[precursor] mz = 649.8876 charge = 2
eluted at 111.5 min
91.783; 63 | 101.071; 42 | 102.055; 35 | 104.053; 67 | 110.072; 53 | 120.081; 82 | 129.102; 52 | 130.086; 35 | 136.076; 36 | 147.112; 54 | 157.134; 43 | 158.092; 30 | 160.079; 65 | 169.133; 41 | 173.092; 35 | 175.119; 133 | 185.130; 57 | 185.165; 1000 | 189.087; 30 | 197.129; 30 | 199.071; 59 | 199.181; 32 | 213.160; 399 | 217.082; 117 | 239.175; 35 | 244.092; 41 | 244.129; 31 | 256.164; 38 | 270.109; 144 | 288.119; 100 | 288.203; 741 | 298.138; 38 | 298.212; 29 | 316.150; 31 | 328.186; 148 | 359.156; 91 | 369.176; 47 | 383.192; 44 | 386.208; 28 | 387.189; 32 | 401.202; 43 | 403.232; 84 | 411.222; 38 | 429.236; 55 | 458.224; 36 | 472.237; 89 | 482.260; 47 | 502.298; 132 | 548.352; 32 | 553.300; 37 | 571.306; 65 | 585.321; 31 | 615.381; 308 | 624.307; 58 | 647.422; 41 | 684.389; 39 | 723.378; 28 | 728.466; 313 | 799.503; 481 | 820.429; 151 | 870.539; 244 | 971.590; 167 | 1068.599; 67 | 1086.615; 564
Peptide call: LVDTAALIVDLR (0.99)
Modifications: none
Molecular formula: C58H103N15O18
Theoretical neutral mass: 1297.7606 Da
Precursor mass error: +0.1 ppm
Matched intensity: 81%
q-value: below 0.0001
Taxon: Mus musculus
Stretches of unproven order: L1-V2
Identified fragments:
m/z 175.119: y1 +R
m/z 288.203: y2 +L
m/z 403.232: y3 +D
m/z 502.298: y4 +V
m/z 615.381: y5 +I
m/z 728.466: y6 +L
m/z 799.503: y7 +A
m/z 870.539: y8 +A
m/z 971.590: y9 +T
m/z 1086.615: y10 +D
m/z 213.160: b2 +LV
m/z 328.186: b3 +D
m/z 429.236: b4 +T
m/z 571.306: b6 +AA
m/z 684.389: b7 +L
m/z 158.092: y1-NH3
m/z 386.208: y3-NH3
m/z 1068.599: y10-H2O
m/z 411.222: b4-H2O
m/z 482.260: b5-H2O
m/z 553.300: b6-H2O
m/z 185.165: a2
m/z 157.134: internal AL-CO
m/z 173.092: internal TA
m/z 185.130: internal AL
m/z 189.087: internal DT-CO
m/z 199.071: internal DT-H2O
m/z 217.082: internal DT
m/z 244.129: internal TAA
m/z 256.164: internal AAL
m/z 270.109: internal DTA-H2O
m/z 288.119: internal DTA
m/z 298.138: internal VDT-H2O
m/z 298.212: internal ALI
m/z 316.150: internal VDT
m/z 359.156: internal DTAA
m/z 387.189: internal VDTA

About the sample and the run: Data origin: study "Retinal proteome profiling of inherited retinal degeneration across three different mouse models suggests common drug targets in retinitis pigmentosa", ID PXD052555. Organism of origin: Mus musculus. Enzymatic digestion was performed using trypsin. Setup: Q Exactive, HCD.